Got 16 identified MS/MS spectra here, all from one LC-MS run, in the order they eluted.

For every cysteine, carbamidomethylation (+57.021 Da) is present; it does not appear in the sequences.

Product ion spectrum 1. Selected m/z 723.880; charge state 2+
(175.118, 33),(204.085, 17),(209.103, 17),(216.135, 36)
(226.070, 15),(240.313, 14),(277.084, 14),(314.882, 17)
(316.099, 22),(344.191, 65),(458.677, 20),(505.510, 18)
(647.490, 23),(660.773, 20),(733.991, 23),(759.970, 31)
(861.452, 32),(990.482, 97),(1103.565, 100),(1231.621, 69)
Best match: SKQLEENTTQLR
Conf.: 90%
Bond coverage: 4 of 11
Protein match: Leucine-rich repeat-containing protein DDB_G0290503 isoform X1 (LOC106569441, A0ABM3CUI0)
Stretches of unproven order: S1-K2, E5-L11
Interpreted peaks: {"y9": 1103.57, "y8": 990.48, "y10": 1231.62, "b3": 344.19, "b2": 216.14, "y1": 175.12}

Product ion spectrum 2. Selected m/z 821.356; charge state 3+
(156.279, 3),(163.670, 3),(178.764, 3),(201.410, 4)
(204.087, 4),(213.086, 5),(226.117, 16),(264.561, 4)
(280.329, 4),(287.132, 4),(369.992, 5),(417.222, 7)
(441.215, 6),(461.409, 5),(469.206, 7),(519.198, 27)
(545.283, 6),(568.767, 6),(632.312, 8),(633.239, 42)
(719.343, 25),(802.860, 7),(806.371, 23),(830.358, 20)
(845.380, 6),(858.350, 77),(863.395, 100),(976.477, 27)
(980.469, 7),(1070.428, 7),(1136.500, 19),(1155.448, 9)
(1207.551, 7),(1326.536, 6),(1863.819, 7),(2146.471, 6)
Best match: RSCDNPQPDGGAACLGSSSQNQR
Conf.: 99%
Bond coverage: 13 of 22
Protein match: Complement component C8 alpha chain (c8a, A0A1S3LZ65)
Residues: 592-614
Stretches of unproven order: R1-D4, P6-Q7, P8-D9, G10-A12, N21-R23
Interpreted peaks: {"y8": 863.40, "b7": 858.35, "b5": 633.24, "b4": 519.20, "y9": 976.48, "y6": 719.34, "y7": 806.37, "a7": 830.36, "y10": 1136.50, "int PQ": 226.12, "y5": 632.31, "y16++": 802.86, "b8-H2O++": 469.21, "b9": 1070.43, "y11": 1207.55, "y3": 417.22, "y4": 545.28, "y10++": 568.77, "y8-H2O": 845.38, "b13": 1326.54, "int PD": 213.09}

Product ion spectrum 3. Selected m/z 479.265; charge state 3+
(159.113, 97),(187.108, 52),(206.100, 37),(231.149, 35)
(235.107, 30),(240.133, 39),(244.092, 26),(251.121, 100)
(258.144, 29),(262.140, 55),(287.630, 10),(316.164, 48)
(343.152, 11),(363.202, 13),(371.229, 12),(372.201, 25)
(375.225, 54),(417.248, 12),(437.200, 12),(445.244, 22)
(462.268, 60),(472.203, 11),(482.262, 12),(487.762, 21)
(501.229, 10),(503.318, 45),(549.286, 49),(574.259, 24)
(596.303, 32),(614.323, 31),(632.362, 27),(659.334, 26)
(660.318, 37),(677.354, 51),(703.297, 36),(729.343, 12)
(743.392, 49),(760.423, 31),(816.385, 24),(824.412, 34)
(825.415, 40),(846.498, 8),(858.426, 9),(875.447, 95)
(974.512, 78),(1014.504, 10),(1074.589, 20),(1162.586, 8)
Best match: KFSVVDQEKIDK
Conf.: 99%
Bond coverage: 8 of 11
Protein match: Beta-enolase (LOC100196671, A0A1S2X522)
Residues: 81-92
Stretches of unproven order: K1-S3, D11-K12
Interpreted peaks: {"y7": 875.45, "y8": 974.51, "b4": 462.27, "y2": 262.14, "y3": 375.23, "y6-NH3": 743.39, "y4": 503.32, "y6": 760.42, "y5": 632.36, "b6-NH3": 659.33, "y6-NH3++": 372.20, "b4-NH3": 445.24, "y8++": 487.76, "b3": 363.20, "int EKI": 371.23, "int VDQE": 472.20, "int DQEK": 501.23, "y7-NH3": 858.43}

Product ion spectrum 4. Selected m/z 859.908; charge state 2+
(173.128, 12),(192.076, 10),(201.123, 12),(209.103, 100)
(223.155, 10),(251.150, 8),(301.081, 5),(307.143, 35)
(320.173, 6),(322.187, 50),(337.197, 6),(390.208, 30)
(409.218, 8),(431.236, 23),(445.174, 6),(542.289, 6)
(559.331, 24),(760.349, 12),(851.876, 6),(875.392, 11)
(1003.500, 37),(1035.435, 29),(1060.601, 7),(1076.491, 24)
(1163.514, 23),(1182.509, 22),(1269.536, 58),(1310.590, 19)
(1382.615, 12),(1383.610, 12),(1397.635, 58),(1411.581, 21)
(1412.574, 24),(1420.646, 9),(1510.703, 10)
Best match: AHISFCPTMDQQRK
Conf.: 90%
Bond coverage: 6 of 13
Protein match: Inter-alpha-trypsin inhibitor heavy chain H3 (LOC106565822, A0A1S3LD30)
Residues: 231-244
Stretches of unproven order: A1-H2, P7-D10, Q11-K14
Interpreted peaks: {"b2": 209.10, "y11": 1397.64, "b3": 322.19, "y8": 1003.50, "y4": 559.33, "y9": 1163.51, "y10": 1310.59, "int IS": 201.12, "int IS-CO": 173.13, "int HI-CO": 223.16, "y12": 1510.70, "b4": 409.22, "int HI": 251.15, "int PTMD": 445.17}

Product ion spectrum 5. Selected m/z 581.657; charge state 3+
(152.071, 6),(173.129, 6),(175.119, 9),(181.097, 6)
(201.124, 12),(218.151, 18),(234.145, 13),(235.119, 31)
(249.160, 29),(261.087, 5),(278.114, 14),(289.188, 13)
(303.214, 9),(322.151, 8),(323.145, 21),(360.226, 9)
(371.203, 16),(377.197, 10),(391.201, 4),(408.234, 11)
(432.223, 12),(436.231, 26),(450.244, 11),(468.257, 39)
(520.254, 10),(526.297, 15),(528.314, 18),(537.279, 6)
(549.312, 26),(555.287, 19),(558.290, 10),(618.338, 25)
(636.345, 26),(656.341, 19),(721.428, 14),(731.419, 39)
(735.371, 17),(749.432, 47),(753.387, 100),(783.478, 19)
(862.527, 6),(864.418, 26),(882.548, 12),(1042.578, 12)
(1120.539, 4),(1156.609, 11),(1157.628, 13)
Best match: GQHILSLIQPTSPHSK
Conf.: 99%
Bond coverage: 11 of 15
Stretches of unproven order: G1-H3, I8-Q9, S15-K16
Interpreted peaks: {"y7": 753.39, "b7": 749.43, "b7-H2O": 731.42, "y4": 468.26, "int PH": 235.12, "b6": 636.35, "b5": 549.31, "y8-NH3": 864.42, "b4": 436.23, "b6-H2O": 618.34, "b3": 323.15, "y6": 656.34, "y5": 555.29, "y7-H2O": 735.37, "y3": 371.20, "y2": 234.15, "y8-H2O++": 432.22, "int LS": 201.12, "a4": 408.23, "y4-H2O": 450.24, "y7++": 377.20, "int PTSPH": 520.25, "int SPH": 322.15, "int LS-CO": 173.13, "y5-H2O": 537.28}

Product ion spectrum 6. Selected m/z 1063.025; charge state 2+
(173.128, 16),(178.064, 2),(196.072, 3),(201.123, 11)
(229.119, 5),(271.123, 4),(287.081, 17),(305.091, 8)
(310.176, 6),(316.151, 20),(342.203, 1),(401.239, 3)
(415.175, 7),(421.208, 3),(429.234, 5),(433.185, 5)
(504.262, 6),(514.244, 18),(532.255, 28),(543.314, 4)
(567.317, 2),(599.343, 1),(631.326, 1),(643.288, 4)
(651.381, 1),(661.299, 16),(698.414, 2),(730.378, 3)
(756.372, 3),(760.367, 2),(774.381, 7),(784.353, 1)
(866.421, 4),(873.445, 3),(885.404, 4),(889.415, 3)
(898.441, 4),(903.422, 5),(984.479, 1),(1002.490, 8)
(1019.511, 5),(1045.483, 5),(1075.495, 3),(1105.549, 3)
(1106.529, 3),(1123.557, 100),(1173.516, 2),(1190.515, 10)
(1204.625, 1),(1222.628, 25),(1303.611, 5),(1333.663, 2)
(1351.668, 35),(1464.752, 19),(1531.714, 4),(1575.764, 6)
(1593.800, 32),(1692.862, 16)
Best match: GSCKVEIEVPQSCSYILR
Conf.: 99%
Bond coverage: 9 of 17
Protein match: Apolipoprotein B-100 isoform X1 (apobb.1, A0A1S3M8X5)
Residues: 67-84
Stretches of unproven order: G1-C3, P10-Q11, S12-C13, S14-R18
Interpreted peaks: {"y9": 1123.56, "y11": 1351.67, "y13": 1593.80, "b5": 532.26, "y10": 1222.63, "y12": 1464.75, "b5-H2O": 514.24, "b3-H2O": 287.08, "y14": 1692.86, "b6": 661.30, "int VE-CO": 201.12, "b9": 1002.49, "b3": 305.09, "b7": 774.38, "b4-H2O": 415.18, "a5": 504.26, "b8": 903.42, "int VE": 229.12, "b4": 433.19, "y7": 898.44, "b6-H2O": 643.29, "b7-H2O": 756.37, "y9-NH3": 1106.53, "y9-H2O": 1105.55, "y11-H2O": 1333.66, "int VEI": 342.20, "y5": 651.38, "y10-H2O": 1204.63, "b9-H2O": 984.48}

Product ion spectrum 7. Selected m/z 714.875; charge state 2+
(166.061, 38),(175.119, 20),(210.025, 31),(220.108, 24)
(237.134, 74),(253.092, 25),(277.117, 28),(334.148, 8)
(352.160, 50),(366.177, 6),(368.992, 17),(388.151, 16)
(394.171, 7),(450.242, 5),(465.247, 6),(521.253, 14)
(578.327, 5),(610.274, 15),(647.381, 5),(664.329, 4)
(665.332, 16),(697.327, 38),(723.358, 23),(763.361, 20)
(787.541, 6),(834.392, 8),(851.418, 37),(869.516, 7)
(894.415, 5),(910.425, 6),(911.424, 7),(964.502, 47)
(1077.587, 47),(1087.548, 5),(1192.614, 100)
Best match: VHDLLQLCFQR
Conf.: 99%
Bond coverage: 8 of 10
Protein match: Apolipoprotein B-100 (apoba, A0A1S3SQ44)
Residues: 4239-4249
Stretches of unproven order: V1-H2, F9-Q10
Interpreted peaks: {"y9": 1192.61, "b2": 237.13, "b3": 352.16, "y8": 1077.59, "y7": 964.50, "y6": 851.42, "int HD": 253.09, "y5": 723.36, "y1": 175.12, "y4": 610.27, "b3-H2O": 334.15, "y6-NH3": 834.39, "int HDL": 366.18, "b4": 465.25, "b5": 578.33, "y3": 450.24}

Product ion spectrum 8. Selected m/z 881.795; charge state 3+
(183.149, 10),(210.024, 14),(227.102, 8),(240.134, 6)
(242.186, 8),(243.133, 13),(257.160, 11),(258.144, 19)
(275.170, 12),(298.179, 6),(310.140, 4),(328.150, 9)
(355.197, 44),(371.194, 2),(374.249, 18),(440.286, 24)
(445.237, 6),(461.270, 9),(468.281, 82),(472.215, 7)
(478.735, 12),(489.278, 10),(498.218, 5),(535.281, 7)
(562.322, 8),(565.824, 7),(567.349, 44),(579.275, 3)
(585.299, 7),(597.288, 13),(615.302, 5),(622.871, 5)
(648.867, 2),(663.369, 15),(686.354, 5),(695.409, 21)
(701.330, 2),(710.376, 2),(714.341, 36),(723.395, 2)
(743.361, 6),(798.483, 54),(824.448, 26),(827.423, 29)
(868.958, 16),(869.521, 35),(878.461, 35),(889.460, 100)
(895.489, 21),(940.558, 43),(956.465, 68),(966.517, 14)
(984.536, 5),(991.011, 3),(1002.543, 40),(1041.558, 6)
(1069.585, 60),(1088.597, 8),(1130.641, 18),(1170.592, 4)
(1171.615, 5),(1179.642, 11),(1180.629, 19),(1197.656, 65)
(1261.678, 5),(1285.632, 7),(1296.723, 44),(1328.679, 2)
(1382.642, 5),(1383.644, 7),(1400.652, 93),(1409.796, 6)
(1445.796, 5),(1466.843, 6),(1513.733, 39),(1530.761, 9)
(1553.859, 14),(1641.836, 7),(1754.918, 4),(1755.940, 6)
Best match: RGEELELELESDIKLPETTSVQK
Conf.: 99%
Bond coverage: 16 of 22
Stretches of unproven order: R1-E4, P16-E17, S20-V21, Q22-K23
Interpreted peaks: {"y8": 889.46, "b12": 1400.65, "int KLPE": 468.28, "b8": 956.47, "y9": 1002.54, "b13": 1513.73, "b6": 714.34, "b7": 827.42, "y2-NH3": 258.14, "y10": 1130.64, "b15-H2O++": 868.96, "y6": 663.37, "int EL": 243.13, "y2": 275.17, "b8++": 478.74, "y2-H2O": 257.16, "y4": 461.27, "int PET": 328.15, "y5": 562.32, "int PE": 227.10, "int IK": 242.19, "b9++": 535.28, "b11": 1285.63, "b14": 1641.84, "b4": 472.22, "b12-NH3": 1383.64, "y10++": 565.82, "b5": 585.30, "y8++": 445.24, "int PETTSV": 615.30, "y9-H2O": 984.54, "y13": 1445.80, "b12-H2O": 1382.64, "int PET-H2O": 310.14, "b15": 1754.92, "b17++": 991.01, "y13++": 723.40}

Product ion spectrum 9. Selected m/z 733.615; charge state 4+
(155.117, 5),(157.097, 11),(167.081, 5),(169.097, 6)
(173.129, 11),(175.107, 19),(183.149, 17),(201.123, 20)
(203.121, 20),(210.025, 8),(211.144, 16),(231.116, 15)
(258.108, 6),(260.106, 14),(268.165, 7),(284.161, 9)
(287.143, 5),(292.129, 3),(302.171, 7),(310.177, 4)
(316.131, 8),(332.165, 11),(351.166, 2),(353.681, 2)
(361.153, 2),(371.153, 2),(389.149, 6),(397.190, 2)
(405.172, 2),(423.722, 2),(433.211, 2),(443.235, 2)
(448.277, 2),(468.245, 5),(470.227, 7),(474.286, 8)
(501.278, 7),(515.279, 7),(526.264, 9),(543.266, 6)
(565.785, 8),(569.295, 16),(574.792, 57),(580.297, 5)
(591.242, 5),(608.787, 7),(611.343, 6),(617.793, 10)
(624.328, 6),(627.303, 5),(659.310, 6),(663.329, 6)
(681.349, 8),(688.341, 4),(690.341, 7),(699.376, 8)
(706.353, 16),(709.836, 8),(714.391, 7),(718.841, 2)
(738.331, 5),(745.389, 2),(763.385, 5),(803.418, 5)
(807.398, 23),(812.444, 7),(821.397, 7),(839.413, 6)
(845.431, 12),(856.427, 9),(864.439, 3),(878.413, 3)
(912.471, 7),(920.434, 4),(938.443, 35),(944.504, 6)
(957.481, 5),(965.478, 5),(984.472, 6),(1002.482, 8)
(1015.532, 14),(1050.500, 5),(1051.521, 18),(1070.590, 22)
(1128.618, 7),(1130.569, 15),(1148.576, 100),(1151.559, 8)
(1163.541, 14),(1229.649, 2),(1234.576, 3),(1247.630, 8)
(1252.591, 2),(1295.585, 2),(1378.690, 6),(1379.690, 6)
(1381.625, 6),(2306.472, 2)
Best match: TTMQEFKVDATTTVMVPLMTHTGTYK
Conf.: 99%
Bond coverage: 13 of 25
Protein match: Angiotensinogen (ANGT, B5X4A7)
Residues: 269-294
Stretches of unproven order: T1-E5, F6-V8, D9-T11, T12-V14, G23-T24, Y25-K26
Interpreted peaks: {"y10": 1148.58, "y10++": 574.79, "y8": 938.44, "y7": 807.40, "int VM-CO": 203.12, "int TV": 201.12, "a2": 175.11, "y9": 1051.52, "int PL-CO": 183.15, "y6": 706.35, "int PL": 211.14, "y5": 569.30, "y10-H2O": 1130.57, "int VM": 231.12, "int MQ": 260.11, "int TVM": 332.17, "int TV-CO": 173.13, "b11-H2O++": 617.79, "y9++": 526.26, "int TTV-H2O": 284.16, "b3-H2O": 316.13, "y10-H2O++": 565.79, "int TTV": 302.17, "int MQE": 389.15, "y11++": 624.33, "y12 M+1": 1379.69, "int QE": 258.11, "y12": 1378.69, "b5": 591.24, "y4": 468.25, "b8": 965.48, "y8-H2O": 920.43, "y6-H2O": 688.34, "y2": 310.18, "b11-H2O": 1234.58, "y11-H2O": 1229.65, "y6++": 353.68, "int TTVM": 433.21, "int TMQ": 361.15, "b11": 1252.59, "int PLMT": 443.24, "b13-H2O++": 718.84}

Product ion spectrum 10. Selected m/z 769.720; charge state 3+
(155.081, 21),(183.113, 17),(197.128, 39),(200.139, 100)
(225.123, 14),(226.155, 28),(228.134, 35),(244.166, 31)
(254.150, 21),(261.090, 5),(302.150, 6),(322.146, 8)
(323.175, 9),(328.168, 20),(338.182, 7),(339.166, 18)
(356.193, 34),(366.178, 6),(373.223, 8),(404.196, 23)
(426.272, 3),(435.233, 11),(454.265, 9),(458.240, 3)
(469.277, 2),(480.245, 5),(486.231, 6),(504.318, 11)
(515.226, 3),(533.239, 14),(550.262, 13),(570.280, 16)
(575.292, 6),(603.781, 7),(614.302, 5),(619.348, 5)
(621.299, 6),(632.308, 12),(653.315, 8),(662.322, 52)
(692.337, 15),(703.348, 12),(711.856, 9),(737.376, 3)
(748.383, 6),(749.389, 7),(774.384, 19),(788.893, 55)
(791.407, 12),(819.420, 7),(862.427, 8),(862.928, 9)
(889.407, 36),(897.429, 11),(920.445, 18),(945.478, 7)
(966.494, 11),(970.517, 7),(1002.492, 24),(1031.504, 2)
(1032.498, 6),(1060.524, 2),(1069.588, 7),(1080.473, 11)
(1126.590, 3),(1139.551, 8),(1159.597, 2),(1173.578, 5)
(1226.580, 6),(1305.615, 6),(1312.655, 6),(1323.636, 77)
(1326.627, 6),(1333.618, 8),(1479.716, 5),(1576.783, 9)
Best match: NIQLDFPGVPSHLDAAVECPK
Conf.: 99%
Bond coverage: 18 of 20
Protein match: Hemopexin (hpxb, A0A1S3MVQ2)
Residues: 140-160
Stretches of unproven order: N1-I2, P20-K21
Interpreted peaks: {"a2": 200.14, "y12": 1323.64, "y15++": 788.89, "y12++": 662.32, "int VP": 197.13, "y8": 889.41, "b2": 228.13, "b3": 356.19, "y2": 244.17, "y2-H2O": 226.16, "y9": 1002.49, "y3": 404.20, "int PG": 155.08, "int PGV": 254.15, "y7": 774.38, "b3-NH3": 339.17, "y10++": 570.28, "y4": 533.24, "int PSHLD": 550.26, "y6": 703.35, "y5": 632.31, "int PSHL": 435.23, "y16++ M+1": 862.93, "y13++": 711.86, "y15": 1576.78, "y10": 1139.55, "y16++": 862.43, "y12-H2O++": 653.32, "b3-H2O": 338.18, "int PGVPSH": 575.29, "int PSHLDA": 621.30, "b19++": 1032.50, "int HLD": 366.18, "y11": 1226.58, "y12-H2O": 1305.62, "int FPG": 302.15, "y14": 1479.72, "y5-H2O": 614.30, "y4-H2O": 515.23, "b4": 469.28, "y19-H2O++": 1031.50}

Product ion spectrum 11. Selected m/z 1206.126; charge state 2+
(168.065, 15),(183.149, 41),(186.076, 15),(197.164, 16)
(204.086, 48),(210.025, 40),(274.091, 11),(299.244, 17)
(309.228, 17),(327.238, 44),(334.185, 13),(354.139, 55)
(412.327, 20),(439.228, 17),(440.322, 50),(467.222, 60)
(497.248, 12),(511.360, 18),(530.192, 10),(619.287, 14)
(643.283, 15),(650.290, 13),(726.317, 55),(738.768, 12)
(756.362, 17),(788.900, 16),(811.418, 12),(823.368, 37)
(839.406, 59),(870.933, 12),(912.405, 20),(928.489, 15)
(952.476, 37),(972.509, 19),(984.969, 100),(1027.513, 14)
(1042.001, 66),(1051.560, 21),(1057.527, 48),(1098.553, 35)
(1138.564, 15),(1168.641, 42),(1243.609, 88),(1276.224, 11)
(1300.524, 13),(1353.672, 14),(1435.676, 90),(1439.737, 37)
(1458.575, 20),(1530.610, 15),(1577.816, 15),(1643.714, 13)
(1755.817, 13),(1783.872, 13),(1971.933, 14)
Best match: KVVIACEQEWPVHYGGDIIVV
Conf.: 99%
Bond coverage: 10 of 20
Protein match: Ribonuclease-like 3 (LOC106604501, A0A1S3RS25)
Residues: 127-147
Stretches of unproven order: K1-V3, E7-Q8, P11-V12, Y14-D17, I18-V21
Interpreted peaks: {"b17++": 984.97, "b10": 1243.61, "b4": 440.32, "b9": 1057.53, "b3": 327.24, "y11": 1168.64, "b12": 1439.74, "a4": 412.33, "y9": 972.51, "b5": 511.36, "b3-H2O": 309.23, "a3": 299.24, "b13++": 788.90, "b8": 928.49, "b20-H2O++": 1138.56, "y17": 1971.93, "int PVH": 334.19, "int PVHY": 497.25, "y15++": 870.93}

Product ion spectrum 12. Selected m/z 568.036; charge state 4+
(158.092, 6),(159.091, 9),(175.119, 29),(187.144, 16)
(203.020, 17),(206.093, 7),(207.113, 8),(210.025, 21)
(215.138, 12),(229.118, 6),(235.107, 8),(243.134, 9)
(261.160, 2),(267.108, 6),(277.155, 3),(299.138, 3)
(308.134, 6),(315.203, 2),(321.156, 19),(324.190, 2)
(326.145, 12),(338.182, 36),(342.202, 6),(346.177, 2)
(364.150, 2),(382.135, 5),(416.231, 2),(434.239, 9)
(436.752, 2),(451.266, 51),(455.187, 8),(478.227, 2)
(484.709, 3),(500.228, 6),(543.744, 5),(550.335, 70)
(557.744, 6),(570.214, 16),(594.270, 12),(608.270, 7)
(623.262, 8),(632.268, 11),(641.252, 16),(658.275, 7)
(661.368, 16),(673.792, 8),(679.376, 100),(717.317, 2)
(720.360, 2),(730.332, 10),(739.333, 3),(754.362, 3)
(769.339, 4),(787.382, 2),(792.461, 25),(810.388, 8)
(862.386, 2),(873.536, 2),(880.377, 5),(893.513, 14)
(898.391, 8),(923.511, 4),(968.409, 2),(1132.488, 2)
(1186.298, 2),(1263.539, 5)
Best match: TSHEDAKESFMLTIEVLYR
Conf.: 99%
Bond coverage: 14 of 18
Stretches of unproven order: T1-H3, K7-E8, S9-F10
Interpreted peaks: {"y5": 679.38, "y4": 550.34, "y3": 451.27, "y2": 338.18, "y1": 175.12, "y6": 792.46, "y2-NH3": 321.16, "int LT-CO": 187.14, "b6": 641.25, "b5": 570.21, "y5-H2O": 661.37, "y7": 893.51, "int LT": 215.14, "b3": 326.15, "b11++": 632.27, "b13-H2O++": 730.33, "int IE": 243.13, "y3-NH3": 434.24, "b11-H2O++": 623.26, "b4": 455.19, "int SF-CO": 207.11, "int SF": 235.11, "b8": 898.39, "int EV": 229.12, "y1-NH3": 158.09, "b3-H2O": 308.13, "b10-H2O++": 557.74, "int HE": 267.11, "int IEV": 342.20, "b8-H2O": 880.38, "b11": 1263.54, "int HED": 382.14, "int LY": 277.16, "b13++": 739.33, "int MLT": 346.18, "b10": 1132.49, "int ESF": 364.15, "int IEV-H2O": 324.19}

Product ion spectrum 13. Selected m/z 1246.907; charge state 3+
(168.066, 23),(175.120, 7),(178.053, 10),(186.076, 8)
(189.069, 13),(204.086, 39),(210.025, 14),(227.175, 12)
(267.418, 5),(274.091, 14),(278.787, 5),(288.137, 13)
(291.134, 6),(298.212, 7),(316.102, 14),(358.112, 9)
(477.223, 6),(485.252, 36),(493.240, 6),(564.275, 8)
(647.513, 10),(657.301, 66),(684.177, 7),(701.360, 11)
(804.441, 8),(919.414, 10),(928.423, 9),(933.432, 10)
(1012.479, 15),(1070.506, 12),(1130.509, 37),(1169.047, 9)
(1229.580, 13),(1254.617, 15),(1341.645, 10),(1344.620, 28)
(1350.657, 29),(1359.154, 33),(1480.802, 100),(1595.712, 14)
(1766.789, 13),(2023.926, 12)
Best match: GMVYDNNNNPIGNAEISVAGINHDVTTGVDGDYFR
Conf.: 90%
Bond coverage: 11 of 34
Stretches of unproven order: G1-M2, Y4-N9, P10-I21, N22-H23, G28-D30, G31-D32, Y33-F34
Interpreted peaks: {"y5": 657.30, "y10": 1130.51, "y3": 485.25, "y26++": 1359.15, "y26-NH3++": 1350.66, "y12": 1344.62, "y14": 1595.71, "y11": 1229.58, "b2": 189.07, "y33-H2O++": 1766.79, "b3": 288.14, "y8": 928.42, "y1": 175.12}

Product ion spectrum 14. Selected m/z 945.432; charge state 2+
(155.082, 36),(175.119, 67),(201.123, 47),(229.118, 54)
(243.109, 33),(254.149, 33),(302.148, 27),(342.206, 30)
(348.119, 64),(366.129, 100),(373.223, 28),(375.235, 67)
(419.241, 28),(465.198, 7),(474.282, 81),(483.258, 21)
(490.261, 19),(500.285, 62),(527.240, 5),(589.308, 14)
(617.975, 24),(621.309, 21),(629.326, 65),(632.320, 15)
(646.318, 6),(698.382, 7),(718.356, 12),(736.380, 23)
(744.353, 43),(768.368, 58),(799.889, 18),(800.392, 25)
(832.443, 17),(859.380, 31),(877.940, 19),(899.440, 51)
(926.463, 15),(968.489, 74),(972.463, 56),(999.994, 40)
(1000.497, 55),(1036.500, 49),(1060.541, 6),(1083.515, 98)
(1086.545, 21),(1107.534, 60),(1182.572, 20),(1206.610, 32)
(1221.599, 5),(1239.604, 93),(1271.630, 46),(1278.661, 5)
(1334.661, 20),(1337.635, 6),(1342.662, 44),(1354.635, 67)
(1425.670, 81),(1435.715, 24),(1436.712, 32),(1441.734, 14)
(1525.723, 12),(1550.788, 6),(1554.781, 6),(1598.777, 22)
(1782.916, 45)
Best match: YSDVADGVDSIFMDSLR
Conf.: 99%
Bond coverage: 11 of 16
Protein match: Clusterin (LOC106607816, A0A1S3S8J7)
Residues: 178-194
Stretches of unproven order: Y1-D3, G7-V8, S10-I11, S15-L16
Interpreted peaks: {"b3": 366.13, "y9": 1083.52, "y11": 1239.60, "y13": 1425.67, "y8": 968.49, "y12": 1354.64, "y3": 375.24, "y1": 175.12, "b3-H2O": 348.12, "y6": 768.37, "y5": 621.31, "y4": 490.26, "b4": 465.20, "y11-H2O": 1221.60}

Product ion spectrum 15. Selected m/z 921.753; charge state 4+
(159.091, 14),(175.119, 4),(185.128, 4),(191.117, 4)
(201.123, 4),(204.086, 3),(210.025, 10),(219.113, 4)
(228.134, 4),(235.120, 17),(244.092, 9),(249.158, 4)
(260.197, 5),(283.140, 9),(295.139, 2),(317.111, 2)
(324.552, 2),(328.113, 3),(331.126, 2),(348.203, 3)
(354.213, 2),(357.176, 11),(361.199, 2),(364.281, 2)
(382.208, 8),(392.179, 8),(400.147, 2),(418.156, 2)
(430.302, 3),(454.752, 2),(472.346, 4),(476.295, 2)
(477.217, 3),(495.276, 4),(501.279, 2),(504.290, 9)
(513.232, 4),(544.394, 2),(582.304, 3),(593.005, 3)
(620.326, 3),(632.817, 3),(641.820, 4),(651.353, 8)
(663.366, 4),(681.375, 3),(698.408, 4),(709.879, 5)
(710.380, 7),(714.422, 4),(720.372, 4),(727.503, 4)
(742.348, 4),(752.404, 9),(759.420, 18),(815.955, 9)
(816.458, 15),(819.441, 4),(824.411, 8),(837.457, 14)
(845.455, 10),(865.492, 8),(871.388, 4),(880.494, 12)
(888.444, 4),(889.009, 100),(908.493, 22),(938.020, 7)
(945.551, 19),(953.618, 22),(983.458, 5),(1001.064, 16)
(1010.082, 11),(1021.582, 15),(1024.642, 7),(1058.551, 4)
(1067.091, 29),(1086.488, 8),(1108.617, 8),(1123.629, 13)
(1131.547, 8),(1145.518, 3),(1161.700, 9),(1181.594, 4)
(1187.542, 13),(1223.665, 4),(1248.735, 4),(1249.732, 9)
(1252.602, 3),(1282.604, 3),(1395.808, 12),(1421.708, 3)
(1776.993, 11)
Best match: GVPHLFSVALSDNTLDQLPANVFSHAPLRDLVLK
Conf.: 99%
Bond coverage: 17 of 33
Protein match: Leucine-rich alpha-2-glycoprotein isoform X1 (LOC106571173, A0A1S3M888)
Residues: 146-179
Stretches of unproven order: G1-L5, S7-V8, D12-T14, D16-Q17, P19-V22, P27-D30, L31-V32, L33-K34
Interpreted peaks: {"y16++": 889.01, "y19++": 1067.09, "y8": 953.62, "b9": 908.49, "y17++": 945.55, "int PH": 235.12, "y18-NH3++": 1001.06, "b10": 1021.58, "b8": 837.46, "y20++": 1123.63, "y12": 1395.81, "y16-NH3++": 880.49, "y16": 1776.99, "int LDQ": 357.18, "int PAN": 283.14, "y10": 1161.70, "b5": 504.29, "int DQ": 244.09, "b11": 1108.62, "int PANV": 382.21, "b6": 651.35, "y9": 1024.64, "y2": 260.20, "b7-H2O": 720.37, "int LS": 201.12, "b8-H2O": 819.44, "y4": 472.35, "y12++": 698.41, "int AL": 185.13, "y11": 1248.74, "int PHL": 348.20, "b14-NH3": 1421.71, "y16+++": 593.01, "int PHLFS": 582.30, "int SDNT": 418.16, "int SDN": 317.11, "b9++": 454.75, "a5": 476.30, "int DNT": 331.13}

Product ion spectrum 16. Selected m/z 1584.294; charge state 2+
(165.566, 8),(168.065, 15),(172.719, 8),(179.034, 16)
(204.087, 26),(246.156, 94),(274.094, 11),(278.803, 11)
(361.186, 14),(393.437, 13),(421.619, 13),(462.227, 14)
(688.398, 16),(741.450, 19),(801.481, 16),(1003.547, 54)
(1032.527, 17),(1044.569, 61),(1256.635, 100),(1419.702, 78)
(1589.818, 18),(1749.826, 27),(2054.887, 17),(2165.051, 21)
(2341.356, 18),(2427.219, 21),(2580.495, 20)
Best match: KIGLSELFDSTNLCGLYPDNELLLTDAR
Conf.: 90%
Bond coverage: 12 of 27
Protein match: Plasma protease C1 inhibitor (LOC106602690, A0A1S3RGH0)
Residues: 528-555
Stretches of unproven order: K1-L7, F8-D9, S10-L13, G15-L16, P18-D19, N20-E21, A27-R28
Interpreted peaks: {"y11": 1256.64, "y2": 246.16, "y12": 1419.70, "y9": 1044.57, "b9": 1003.55, "y15": 1749.83, "y19": 2165.05, "b7": 741.45, "y14": 1589.82, "y6": 688.40, "y7": 801.48, "y4": 462.23, "y3": 361.19}

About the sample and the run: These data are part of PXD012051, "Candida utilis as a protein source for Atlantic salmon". Sample from Salmo salar. Recorded for this sample: material: blood plasma. Digestion: trypsin. The peptides were measured on Q Exactive.